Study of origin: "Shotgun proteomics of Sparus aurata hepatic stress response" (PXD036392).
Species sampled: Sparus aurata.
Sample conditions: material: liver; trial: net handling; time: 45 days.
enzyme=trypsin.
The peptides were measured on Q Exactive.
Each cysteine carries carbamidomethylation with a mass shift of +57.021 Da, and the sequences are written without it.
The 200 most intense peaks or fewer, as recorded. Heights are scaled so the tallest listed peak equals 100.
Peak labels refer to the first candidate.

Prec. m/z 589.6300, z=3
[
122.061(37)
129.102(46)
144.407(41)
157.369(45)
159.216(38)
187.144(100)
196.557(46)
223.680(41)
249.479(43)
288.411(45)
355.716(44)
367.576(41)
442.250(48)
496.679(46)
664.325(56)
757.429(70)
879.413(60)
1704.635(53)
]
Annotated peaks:
664.325,y6
879.413,y9
757.429,b7
What it could be: {"KPVIGFDMGGTSTDVSR": "60%"}
Neutral mass: 1765.868 Da